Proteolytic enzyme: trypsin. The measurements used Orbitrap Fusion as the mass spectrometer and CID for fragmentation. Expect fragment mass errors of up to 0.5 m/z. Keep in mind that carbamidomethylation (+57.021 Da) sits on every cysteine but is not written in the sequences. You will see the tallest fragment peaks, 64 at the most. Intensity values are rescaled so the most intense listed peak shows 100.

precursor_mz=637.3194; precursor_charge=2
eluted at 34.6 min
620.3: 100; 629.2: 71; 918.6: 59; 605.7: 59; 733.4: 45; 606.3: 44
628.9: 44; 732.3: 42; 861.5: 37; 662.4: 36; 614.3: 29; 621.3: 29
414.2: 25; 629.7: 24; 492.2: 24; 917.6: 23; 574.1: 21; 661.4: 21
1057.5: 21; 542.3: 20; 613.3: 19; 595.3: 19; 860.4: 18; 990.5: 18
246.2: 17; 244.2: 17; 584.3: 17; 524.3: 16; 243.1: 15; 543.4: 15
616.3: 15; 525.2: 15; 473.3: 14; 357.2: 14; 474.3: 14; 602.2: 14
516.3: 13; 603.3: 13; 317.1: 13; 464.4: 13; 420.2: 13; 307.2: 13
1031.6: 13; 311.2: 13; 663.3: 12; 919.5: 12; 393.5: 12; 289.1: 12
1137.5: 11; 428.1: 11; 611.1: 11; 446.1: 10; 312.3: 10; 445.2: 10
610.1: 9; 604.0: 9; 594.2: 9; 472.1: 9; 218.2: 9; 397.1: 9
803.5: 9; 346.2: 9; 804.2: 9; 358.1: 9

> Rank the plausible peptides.
GGELGGAASEQVAK
Estimated probability: 99%
Also possible: none in contention

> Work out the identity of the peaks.
precursor-NH3++: 629.2
y7: 732.3
b5: 414.2
y10: 917.6
y6: 661.4
b7: 542.3
b8: 613.3
b8-H2O: 595.3
y9: 860.4
b3: 244.2
b7-H2O: 524.3
b4: 357.2
y3: 317.1
y4: 445.2
y2: 218.2
y8: 803.5

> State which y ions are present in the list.
y2, y3, y4, y6, y7, y8, y9 and y10.

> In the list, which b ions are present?
b3, b4, b5, b7 and b8.

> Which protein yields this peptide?
Polycystin cation channel PKD1/PKD2 domain-containing protein (AB1Y20_009664, A0AB34K4V1), residues 675 to 688.